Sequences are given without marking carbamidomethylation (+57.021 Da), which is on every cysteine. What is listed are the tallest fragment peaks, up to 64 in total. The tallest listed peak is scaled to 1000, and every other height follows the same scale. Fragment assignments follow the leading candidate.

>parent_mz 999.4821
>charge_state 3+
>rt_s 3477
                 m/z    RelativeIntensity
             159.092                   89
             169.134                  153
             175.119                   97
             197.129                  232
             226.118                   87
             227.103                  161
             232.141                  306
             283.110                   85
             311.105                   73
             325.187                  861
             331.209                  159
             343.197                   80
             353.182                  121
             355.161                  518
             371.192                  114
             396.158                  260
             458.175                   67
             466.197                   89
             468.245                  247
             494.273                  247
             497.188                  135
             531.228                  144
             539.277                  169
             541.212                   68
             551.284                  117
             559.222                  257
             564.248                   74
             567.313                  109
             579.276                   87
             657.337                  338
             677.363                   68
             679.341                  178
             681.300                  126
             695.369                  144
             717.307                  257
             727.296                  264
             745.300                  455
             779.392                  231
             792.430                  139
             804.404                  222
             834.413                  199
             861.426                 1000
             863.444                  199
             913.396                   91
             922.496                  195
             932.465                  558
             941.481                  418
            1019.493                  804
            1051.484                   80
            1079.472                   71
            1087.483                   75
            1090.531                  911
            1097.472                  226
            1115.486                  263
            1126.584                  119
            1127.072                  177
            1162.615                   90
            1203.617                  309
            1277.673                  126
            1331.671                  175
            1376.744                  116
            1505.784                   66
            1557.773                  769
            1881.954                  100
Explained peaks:
159.092 imm W
169.134 internal VP-CO
175.119 y1
197.129 internal VP
226.118 internal QP
227.103 internal PE
232.141 y2
283.110 internal M[+15.9949]Y-CO
311.105 internal M[+15.9949]Y
325.187 internal PVQ
331.209 y3
343.197 internal LASA
353.182 internal EQL-H2O
355.161 internal QPE
371.192 internal EQL
396.158 b3
458.175 internal FM[+15.9949]Y
468.245 internal PEQL
494.273 y4
497.188 internal M[+15.9949]YW
531.228 a4
541.212 b4-H2O
551.284 internal PVQPE
559.222 b4
567.313 internal PSSVPV
657.337 y5
679.341 internal PVQPEQ
681.300 b5-CH4SO
717.307 a5
727.296 b5-H2O
745.300 b5
779.392 y14^2
804.404 y6
834.413 y15-H2O^2
861.426 y7
932.465 y8
941.481 y17^2
1019.493 y9
1051.484 b9-CH4SO
1090.531 y10
1097.472 b9-H2O
1115.486 b9
1203.617 y11
1331.671 y12
1557.773 y14
1881.954 y17
What it could be: {"TFM[+15.9949]YWPSSVPVQPEQLASAGFYYVGR": "confident"}
Mass error: +1.0 ppm; Explained intensity: 86%; From protein: Baculoviral IAP repeat-containing protein 2 (BIRC2, Q13490); Stretches of unproven order: T1-M3, P6-V9, P10-Q12, P13-E14

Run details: The sample was sourced from Homo sapiens. Peptides were produced with trypsin as the protease. The technique used to fragment the peptides was HCD.